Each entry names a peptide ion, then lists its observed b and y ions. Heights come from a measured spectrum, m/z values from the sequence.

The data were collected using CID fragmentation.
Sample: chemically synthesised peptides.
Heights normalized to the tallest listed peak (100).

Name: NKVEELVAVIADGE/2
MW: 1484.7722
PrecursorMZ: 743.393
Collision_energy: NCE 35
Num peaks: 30
243.145 1 b2
320.109 5 y3
342.214 1 b3
391.146 12 y4
406.729 1 b7^2
442.248 1 b8^2
471.256 3 b4
491.782 3 b9^2
504.230 59 y5
548.324 5 b10^2
583.843 3 b11^2
600.299 4 b5
603.298 13 y6
641.356 4 b12^2
669.867 5 b13^2
674.336 39 y7
686.372 1 y13^2
713.383 9 b6
773.404 8 y8
812.451 51 b7
883.488 16 b8
886.488 4 y9
982.557 100 b9
1015.531 3 y10
1095.641 35 b10
1144.573 1 y11
1166.678 7 b11
1243.642 2 y12
1281.705 2 b12
1338.726 1 b13

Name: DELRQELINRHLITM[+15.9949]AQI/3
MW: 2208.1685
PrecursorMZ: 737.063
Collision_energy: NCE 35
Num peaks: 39
245.077 1 b2
260.160 2 y2
331.198 2 y3
358.161 7 b3
386.185 1 b6^2
442.727 1 b7^2
478.233 2 y4
499.269 1 b8^2
514.262 1 b4
549.808 1 y9^2
556.291 1 b9^2
579.281 8 y5
634.341 12 b10^2
642.321 1 b5
663.372 3 y11^2
692.365 6 y6
702.871 10 b11^2
719.914 8 y12^2
759.413 29 b12^2
771.363 4 b6
784.435 1 y13^2
805.449 2 y7
815.955 100 b13^2
848.464 1 y14^2
866.479 19 b14^2
884.447 2 b7
926.515 2 y15^2
939.996 32 b15^2
942.508 2 y8
975.515 63 b16^2
983.057 1 y16^2
997.531 1 b8
1047.578 1 y17^2
1098.609 1 y9
1111.574 1 b9
1212.652 1 y10
1267.675 1 b10
1325.736 1 y11
1517.818 1 b12

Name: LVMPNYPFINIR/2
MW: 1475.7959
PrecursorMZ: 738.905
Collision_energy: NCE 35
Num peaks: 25
213.160 1 b2
288.203 2 y2
344.200 5 b3
380.229 1 y6^2
402.246 5 y3
441.253 2 b4
461.761 1 y7^2
515.330 2 y4
518.782 2 y8^2
555.296 1 b5
567.309 100 y9^2
632.829 86 y10^2
662.398 2 y5
682.363 9 y11^2
718.359 13 b6
759.451 25 y6
815.412 1 b7
922.515 5 y7
962.480 1 b8
1036.557 6 y8
1075.564 4 b9
1133.610 36 y9
1189.607 1 b10
1264.651 4 y10
1302.692 2 b11